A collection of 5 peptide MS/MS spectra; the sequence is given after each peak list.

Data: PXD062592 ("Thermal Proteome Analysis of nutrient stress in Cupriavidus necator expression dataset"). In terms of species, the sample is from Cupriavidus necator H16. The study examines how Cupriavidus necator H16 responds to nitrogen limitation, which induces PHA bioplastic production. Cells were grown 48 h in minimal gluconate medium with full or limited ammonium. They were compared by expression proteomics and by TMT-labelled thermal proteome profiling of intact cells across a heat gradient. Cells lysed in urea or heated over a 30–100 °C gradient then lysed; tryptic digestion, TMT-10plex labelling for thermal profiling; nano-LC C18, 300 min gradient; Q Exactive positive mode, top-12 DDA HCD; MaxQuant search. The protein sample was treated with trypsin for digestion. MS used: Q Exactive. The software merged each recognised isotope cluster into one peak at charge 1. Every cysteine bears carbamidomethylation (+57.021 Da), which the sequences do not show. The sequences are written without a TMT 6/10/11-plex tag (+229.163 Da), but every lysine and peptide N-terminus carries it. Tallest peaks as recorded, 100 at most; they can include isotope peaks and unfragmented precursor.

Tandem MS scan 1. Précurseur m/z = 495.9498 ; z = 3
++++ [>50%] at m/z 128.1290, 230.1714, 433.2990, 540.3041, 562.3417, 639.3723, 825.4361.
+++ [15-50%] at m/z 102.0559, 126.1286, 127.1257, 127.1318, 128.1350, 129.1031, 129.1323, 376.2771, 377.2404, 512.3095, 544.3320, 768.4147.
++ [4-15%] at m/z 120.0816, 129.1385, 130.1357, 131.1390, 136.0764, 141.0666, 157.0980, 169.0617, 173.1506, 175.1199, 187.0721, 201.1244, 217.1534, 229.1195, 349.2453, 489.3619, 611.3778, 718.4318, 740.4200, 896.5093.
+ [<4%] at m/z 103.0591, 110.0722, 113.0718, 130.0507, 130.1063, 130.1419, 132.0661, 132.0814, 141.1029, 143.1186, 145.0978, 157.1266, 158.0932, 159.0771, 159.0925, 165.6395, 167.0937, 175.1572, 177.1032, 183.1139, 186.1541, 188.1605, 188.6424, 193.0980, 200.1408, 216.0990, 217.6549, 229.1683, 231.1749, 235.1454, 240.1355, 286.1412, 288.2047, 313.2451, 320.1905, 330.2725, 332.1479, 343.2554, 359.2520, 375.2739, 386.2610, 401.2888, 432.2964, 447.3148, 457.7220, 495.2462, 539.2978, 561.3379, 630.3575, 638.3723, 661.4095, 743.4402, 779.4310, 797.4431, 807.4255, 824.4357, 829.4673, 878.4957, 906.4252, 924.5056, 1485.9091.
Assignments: 376.2771 = y1 +K; 188.6424 = y1++; 433.2990 = y2 +G; 217.1534 = y2++; 562.3417 = y3 +E; 661.4095 = y4 +V; 718.4318 = y5 +G; 377.2404 = b1 +F; 540.3041 = b2 +Y; 639.3723 = b3 +V; 768.4147 = b4 +E; 825.4361 = b5 +G; 924.5056 = b6 +V; 359.2520 = y1-NH3; 544.3320 = y3-H2O; 829.4673 = y6-H2O; 807.4255 = b5-H2O; 349.2453 = a1; 512.3095 = a2; 611.3778 = a3; 740.4200 = a4; 797.4431 = a5; 896.5093 = a6; 129.1031 = internal GV-CO; 157.0980 = internal GV; 159.0771 = internal EG-CO; 169.0617 = internal EG-H2O; 187.0721 = internal EG; 201.1244 = internal VE-CO; 229.1195 = internal VE; 286.1412 = internal VEG; 102.0559 = immonium E; 120.0816 = immonium F; 136.0764 = immonium Y; 230.1714 = tag ion; 126.1286 = reporter; 127.1257 = reporter; 127.1318 = reporter; 128.1290 = reporter; 128.1350 = reporter; 129.1323 = reporter; 129.1385 = reporter; 130.1357 = reporter; 130.1419 = reporter; 131.1390 = reporter; 103.0591 = immonium E isotope; 217.6549 = y2++ isotope; 231.1749 = tag ion isotope
Sequence: FYVEGVEGK, 0.99
Theoretical neutral mass: 1484.8281 Da
Backbone bonds with an ion: 8 of 8

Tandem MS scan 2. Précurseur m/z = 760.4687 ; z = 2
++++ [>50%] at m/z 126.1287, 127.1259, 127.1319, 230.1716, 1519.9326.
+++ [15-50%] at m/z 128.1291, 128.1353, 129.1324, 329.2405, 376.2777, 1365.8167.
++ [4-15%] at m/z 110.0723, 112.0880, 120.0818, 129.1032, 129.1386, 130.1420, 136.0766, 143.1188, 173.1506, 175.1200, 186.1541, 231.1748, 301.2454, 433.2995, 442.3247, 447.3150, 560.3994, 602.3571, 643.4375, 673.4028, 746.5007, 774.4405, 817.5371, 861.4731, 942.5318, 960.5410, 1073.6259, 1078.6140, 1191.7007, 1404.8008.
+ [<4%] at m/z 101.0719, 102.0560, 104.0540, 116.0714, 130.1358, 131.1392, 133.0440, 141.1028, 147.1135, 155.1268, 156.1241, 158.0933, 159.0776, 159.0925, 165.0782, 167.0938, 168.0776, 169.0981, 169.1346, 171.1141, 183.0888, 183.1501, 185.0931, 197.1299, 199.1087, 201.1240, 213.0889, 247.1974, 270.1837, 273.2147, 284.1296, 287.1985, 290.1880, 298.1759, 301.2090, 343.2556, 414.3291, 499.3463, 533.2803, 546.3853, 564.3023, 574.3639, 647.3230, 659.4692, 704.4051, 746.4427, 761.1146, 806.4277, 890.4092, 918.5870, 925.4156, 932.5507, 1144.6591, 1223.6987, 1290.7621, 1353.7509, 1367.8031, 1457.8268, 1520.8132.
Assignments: 376.2777 = y1 +K; 447.3150 = y2 +A; 560.3994 = y3 +L; 659.4692 = y4 +V; 746.5007 = y5 +S; 817.5371 = y6 +A; 918.5870 = y7 +T; 1078.6140 = y8 +C; 1191.7007 = y9 +L; 329.2405 = b1 +V; 442.3247 = b2 +L; 602.3571 = b3 +C; 774.4405 = b5 +TA; 861.4731 = b6 +S; 960.5410 = b7 +V; 1073.6259 = b8 +L; 1144.6591 = b9 +A; 942.5318 = b7-H2O; 301.2454 = a1; 414.3291 = a2; 574.3639 = a3; 746.4427 = a5; 932.5507 = a7; 1519.9326 = prec; 133.0440 = immonium C(cam); 230.1716 = tag ion; 126.1287 = reporter; 127.1259 = reporter; 127.1319 = reporter; 128.1291 = reporter; 128.1353 = reporter; 129.1324 = reporter; 129.1386 = reporter; 130.1358 = reporter; 130.1420 = reporter; 131.1392 = reporter; 231.1748 = tag ion isotope
Sequence: VLCTASVLAK, 0.99
Theoretical neutral mass: 1518.9209 Da
Backbone bonds with an ion: 9 of 9

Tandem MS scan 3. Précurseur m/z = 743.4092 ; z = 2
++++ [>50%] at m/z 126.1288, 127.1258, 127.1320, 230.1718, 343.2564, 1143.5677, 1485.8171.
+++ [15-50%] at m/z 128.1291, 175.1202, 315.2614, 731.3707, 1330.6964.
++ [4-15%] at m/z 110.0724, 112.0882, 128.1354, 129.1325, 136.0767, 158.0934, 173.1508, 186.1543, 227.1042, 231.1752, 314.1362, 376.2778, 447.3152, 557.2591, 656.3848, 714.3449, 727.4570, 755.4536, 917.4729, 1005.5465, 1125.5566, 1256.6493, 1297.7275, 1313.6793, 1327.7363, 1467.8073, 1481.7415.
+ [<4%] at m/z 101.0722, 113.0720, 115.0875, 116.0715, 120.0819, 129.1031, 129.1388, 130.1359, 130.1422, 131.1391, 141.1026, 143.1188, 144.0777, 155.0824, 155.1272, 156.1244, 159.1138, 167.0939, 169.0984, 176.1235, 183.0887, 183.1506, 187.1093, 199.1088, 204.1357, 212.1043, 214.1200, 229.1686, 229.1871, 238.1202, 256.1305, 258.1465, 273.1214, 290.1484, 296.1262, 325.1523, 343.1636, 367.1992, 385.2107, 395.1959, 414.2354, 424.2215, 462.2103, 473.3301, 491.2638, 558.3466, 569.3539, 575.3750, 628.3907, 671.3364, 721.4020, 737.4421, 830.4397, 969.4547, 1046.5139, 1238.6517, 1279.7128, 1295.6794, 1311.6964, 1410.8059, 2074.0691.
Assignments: 175.1202 = y1 +R; 290.1484 = y2 +D; 731.3707 = y7; 830.4397 = y8 +V; 917.4729 = y9 +S; 1046.5139 = y10 +E; 1143.5677 = y11 +P; 343.2564 = b1 +L; 569.3539 = b3 +PE; 656.3848 = b4 +S; 755.4536 = b5 +V; 1311.6964 = b11; 158.0934 = y1-NH3; 273.1214 = y2-NH3; 714.3449 = y7-NH3; 1125.5566 = y11-H2O; 737.4421 = b5-H2O; 315.2614 = a1; 628.3907 = a4; 727.4570 = a5; 1485.8171 = prec; 238.1202 = internal PGT-H2O; 256.1305 = internal PGT; 296.1262 = internal PES-H2O; 314.1362 = internal PES; 343.1636 = internal PGTS; 557.2591 = internal PGTSVD; 112.0882 = immonium R-NH3; 230.1718 = tag ion; 126.1288 = reporter; 127.1258 = reporter; 127.1320 = reporter; 128.1291 = reporter; 128.1354 = reporter; 129.1325 = reporter; 129.1388 = reporter; 130.1359 = reporter; 130.1422 = reporter; 131.1391 = reporter; 176.1235 = y1 isotope; 231.1752 = tag ion isotope
Sequence: LPESVPGTSVDR, 0.99
Theoretical neutral mass: 1484.8038 Da
Backbone bonds with an ion: 7 of 11

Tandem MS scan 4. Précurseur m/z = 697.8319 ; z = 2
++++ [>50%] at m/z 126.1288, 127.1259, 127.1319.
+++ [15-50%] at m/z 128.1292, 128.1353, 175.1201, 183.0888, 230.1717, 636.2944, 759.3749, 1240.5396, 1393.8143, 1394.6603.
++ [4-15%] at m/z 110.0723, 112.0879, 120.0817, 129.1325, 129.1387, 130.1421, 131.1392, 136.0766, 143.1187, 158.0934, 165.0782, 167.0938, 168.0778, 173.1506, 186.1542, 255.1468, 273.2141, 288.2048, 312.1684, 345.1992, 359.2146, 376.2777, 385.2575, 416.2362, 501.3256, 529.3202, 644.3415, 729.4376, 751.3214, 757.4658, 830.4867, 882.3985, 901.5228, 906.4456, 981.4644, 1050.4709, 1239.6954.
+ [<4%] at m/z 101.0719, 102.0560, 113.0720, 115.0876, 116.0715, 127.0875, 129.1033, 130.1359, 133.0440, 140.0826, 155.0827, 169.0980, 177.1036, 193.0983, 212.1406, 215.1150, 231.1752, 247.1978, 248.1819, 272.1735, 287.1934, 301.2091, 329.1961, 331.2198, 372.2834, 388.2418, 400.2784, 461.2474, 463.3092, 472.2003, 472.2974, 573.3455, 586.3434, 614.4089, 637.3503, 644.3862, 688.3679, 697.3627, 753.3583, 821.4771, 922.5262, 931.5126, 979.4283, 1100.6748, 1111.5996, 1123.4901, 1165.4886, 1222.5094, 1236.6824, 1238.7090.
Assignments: 175.1201 = y1 +R; 272.1735 = y2 +P; 329.1961 = y3 +G; 636.2944 = y5 +FC; 751.3214 = y6 +D; 979.4283 = y8 +LD; 1050.4709 = y9 +A; 345.1992 = b1 +D; 416.2362 = b2 +A; 529.3202 = b3 +L; 644.3415 = b4 +D; 759.3749 = b5 +D; 906.4456 = b6 +F; 1123.4901 = b8 +CG; 158.0934 = y1-NH3; 255.1468 = y2-NH3; 312.1684 = y3-NH3; 472.2003 = y4-NH3; 388.2418 = a2; 501.3256 = a3; 1394.6603 = prec; 112.0879 = immonium R-NH3; 120.0817 = immonium F; 133.0440 = immonium C(cam); 230.1717 = tag ion; 126.1288 = reporter; 127.1259 = reporter; 127.1319 = reporter; 128.1292 = reporter; 128.1353 = reporter; 129.1325 = reporter; 129.1387 = reporter; 130.1359 = reporter; 130.1421 = reporter; 131.1392 = reporter; 231.1752 = tag ion isotope
Sequence: DALDDFCGPR, 0.99
Theoretical neutral mass: 1393.6499 Da
Backbone bonds with an ion: 9 of 9

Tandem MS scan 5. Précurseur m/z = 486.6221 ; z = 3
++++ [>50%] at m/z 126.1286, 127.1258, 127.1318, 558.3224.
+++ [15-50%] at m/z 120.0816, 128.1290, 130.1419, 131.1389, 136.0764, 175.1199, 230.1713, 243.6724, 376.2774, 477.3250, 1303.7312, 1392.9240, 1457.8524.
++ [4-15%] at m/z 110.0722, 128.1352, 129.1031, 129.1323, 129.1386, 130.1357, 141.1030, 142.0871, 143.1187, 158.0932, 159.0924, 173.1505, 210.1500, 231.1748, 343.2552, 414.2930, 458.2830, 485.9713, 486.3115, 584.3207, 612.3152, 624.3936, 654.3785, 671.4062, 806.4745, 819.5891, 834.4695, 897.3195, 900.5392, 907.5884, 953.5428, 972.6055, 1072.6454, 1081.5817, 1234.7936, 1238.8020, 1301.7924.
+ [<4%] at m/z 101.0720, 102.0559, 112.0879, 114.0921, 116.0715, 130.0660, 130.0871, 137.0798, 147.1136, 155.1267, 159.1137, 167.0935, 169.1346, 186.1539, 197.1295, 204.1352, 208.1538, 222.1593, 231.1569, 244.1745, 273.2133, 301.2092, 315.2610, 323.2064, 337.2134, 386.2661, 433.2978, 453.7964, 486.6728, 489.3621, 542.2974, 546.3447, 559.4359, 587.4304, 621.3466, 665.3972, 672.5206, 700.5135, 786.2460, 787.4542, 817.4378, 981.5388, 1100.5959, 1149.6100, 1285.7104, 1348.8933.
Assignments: 376.2774 = y1 +K; 477.3250 = y2 +T; 624.3936 = y3 +F; 787.4542 = y4 +Y; 900.5392 = y5 +L; 558.3224 = b3 +RGD; 671.4062 = b4 +L; 834.4695 = b5 +Y; 981.5388 = b6 +F; 654.3785 = b4-NH3; 817.4378 = b5-NH3; 806.4745 = a5; 953.5428 = a6; 1457.8524 = prec; 112.0879 = immonium R-NH3; 120.0816 = immonium F; 136.0764 = immonium Y; 230.1713 = tag ion; 126.1286 = reporter; 127.1258 = reporter; 127.1318 = reporter; 128.1290 = reporter; 128.1352 = reporter; 129.1323 = reporter; 129.1386 = reporter; 130.1357 = reporter; 130.1419 = reporter; 131.1389 = reporter; 137.0798 = immonium Y isotope; 231.1748 = tag ion isotope
Sequence: RGDLYFTK, 0.99
Theoretical neutral mass: 1456.8444 Da
Backbone bonds with an ion: 5 of 7